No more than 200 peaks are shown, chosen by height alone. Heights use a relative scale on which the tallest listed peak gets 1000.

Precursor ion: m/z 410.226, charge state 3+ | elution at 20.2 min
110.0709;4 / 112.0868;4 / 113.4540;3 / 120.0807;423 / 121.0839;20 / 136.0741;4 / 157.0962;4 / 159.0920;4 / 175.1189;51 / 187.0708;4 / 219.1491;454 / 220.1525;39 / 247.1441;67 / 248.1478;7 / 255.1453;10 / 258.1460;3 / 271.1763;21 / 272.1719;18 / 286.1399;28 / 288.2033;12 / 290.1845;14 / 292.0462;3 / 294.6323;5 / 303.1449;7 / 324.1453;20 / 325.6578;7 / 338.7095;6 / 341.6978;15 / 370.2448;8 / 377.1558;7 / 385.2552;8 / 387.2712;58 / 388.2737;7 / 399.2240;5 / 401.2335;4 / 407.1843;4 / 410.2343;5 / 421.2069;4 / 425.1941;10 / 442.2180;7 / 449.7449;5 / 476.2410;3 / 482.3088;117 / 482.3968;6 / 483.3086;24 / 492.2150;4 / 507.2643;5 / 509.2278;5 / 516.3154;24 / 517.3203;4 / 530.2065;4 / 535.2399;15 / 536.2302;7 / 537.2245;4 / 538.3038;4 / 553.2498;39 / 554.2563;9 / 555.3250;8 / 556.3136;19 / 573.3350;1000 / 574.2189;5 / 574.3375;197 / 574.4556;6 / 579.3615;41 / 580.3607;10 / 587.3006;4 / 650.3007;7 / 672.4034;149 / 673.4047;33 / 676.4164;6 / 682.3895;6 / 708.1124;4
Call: WHTQPPPLPR 0.90
PTMs: none
Theoretical neutral mass: 1227.6513 Da
Protein: Glycosyl transferase group 1 (Amuc_0442, B2UNG8)
Organism: Akkermansia muciniphila
Neutral mass: 1227.656 Da
Order not shown by the fragments: W1-H2
Fragment ions: 175.1189 [y1]; 272.1719 [y2]; 385.2552 [y3]; 482.3088 [y4]; 579.3615 [y5]; 290.1845 [y5²⁺]; 676.4164 [y6]; 338.7095 [y6²⁺]; 324.1453 [b2]; 425.1941 [b3]; 553.2498 [b4]; 650.3007 [b5]; 325.6578 [b5²⁺]; 255.1453 [y2-NH3]; 407.1843 [b3-H2O]; 535.2399 [b4-H2O]; 536.2302 [b4-NH3]; 110.0709 [immonium H]; 112.0868 [immonium R-NH3]; 159.0920 [immonium W]; 483.3086 [y4+i]; 554.2563 [b4+i]; 580.3607 [y5+i]
Likely interfering peptide: FVGEVIR/2 at m/z 410.24, with 247.1441 [b2]; 288.2033 [y2]; 387.2712 [y3]; 516.3154 [y4]; 573.3350 [y5]; 672.4034 [y6]

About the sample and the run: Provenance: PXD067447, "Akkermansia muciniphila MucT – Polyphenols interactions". Species: Akkermansia muciniphila ATCC BAA-835. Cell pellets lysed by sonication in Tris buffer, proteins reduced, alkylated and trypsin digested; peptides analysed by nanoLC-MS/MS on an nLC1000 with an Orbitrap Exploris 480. Sample details: strain: MucT (ATCC BAA-835); material: cells; medium: basal medium; treatment: vehicle control; time: 12 h. Digestion enzyme: trypsin. Fragmentation by HCD; spectra measured on Orbitrap Exploris 480.